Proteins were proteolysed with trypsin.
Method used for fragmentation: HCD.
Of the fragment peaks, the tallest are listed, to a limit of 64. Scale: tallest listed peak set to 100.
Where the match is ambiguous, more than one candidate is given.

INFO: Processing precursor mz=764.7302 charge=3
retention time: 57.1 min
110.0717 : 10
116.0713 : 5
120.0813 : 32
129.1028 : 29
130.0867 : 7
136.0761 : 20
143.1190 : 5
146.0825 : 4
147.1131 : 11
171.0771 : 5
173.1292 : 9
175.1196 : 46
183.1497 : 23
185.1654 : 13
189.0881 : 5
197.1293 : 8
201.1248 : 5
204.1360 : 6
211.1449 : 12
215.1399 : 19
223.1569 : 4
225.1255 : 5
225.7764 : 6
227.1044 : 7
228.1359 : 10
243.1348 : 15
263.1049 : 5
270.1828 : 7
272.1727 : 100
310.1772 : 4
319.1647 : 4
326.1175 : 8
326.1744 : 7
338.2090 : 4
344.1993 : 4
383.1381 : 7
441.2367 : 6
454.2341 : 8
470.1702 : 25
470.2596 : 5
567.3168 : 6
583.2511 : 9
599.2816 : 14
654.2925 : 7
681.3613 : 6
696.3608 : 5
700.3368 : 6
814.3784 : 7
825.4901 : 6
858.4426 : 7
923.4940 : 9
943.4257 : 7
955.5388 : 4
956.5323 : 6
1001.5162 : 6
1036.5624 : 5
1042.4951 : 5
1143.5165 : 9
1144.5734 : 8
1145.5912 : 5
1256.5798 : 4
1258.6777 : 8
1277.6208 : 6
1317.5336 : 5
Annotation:
y1 +R	175.1196
y2 +P	272.1727
y5 +PDD	599.2816
y6 +T	700.3368
y7 +N	814.3784
y8 +E	943.4257
y9 +V	1042.4951
y10 +T	1143.5165
b2 +EL	243.1348
b4 +IN	470.2596
b5 +P	567.3168
b6 +E	696.3608
b8 +VQ	923.4940
b9 +I	1036.5624
b2-H2O	225.1255
b3-H2O	338.2090
a2	215.1399
int. PEV	326.1744
int. INPE	454.2341
Putative IDs:
  ELINPEVQIITVENTPDDPR, 99%
Calculated monoisotopic mass: 2291.1645 Da
Precursor mass error: +1.9 ppm
Explained intensity: 42%
Bond coverage: 14 of 19
Neutral mass: 2291.169 Da
Residues whose order the peaks leave open: E1-L2, I3-N4, V7-Q8, P16-D18